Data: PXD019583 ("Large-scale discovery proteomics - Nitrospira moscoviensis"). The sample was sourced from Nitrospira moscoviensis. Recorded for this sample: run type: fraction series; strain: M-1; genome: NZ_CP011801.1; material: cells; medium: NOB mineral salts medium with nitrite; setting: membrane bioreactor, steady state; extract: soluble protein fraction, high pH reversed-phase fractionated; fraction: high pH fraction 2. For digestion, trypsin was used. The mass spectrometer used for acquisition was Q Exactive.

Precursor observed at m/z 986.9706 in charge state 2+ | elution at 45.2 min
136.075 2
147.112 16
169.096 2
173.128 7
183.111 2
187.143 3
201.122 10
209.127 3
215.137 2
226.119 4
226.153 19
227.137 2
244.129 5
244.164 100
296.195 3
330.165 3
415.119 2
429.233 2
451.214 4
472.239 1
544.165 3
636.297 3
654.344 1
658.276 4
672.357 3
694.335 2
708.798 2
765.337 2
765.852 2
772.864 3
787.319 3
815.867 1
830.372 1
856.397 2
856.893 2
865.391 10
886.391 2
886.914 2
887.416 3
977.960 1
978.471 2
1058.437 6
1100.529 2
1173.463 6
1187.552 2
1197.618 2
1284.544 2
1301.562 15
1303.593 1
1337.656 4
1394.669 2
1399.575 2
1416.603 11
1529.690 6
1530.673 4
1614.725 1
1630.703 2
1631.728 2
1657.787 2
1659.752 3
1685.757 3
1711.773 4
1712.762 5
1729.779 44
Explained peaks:
147.112	y1
244.164	y2
636.297	y6
787.319	y7
886.391	y8
1100.529	y10
1187.552	y11
1416.603	y13
772.864	y14 2+
1659.752	y15
830.372	y15 2+
886.914	y16 2+
201.122	b2
429.233	b4
672.357	b6
1337.656	b12
1394.669	b13
1729.779	b16
865.391	b16 2+
226.153	y2-H2O
227.137	y2-NH3
1399.575	y13-NH3
183.111	b2-H2O
296.195	b3-H2O
654.344	b6-H2O
856.397	b8-NH3
1711.773	b16-H2O
1712.762	b16-NH3
856.893	b16-NH3 2+
173.128	a2
977.960	prec-H2O 2+
978.471	prec-NH3 2+
187.143	TI-CO internal
215.137	TI internal
244.129	DK internal
330.165	TID internal
472.239	IDKD internal
136.075	imm(Y)
887.416	y16 2+ M+1
Sequences that fit: {"VTIDKDNSTIVEGYGDPK with a sodium ion in place of a proton (+21.982 Da); the site is not settled": 0.90}
Neutral mass: 1971.927 Da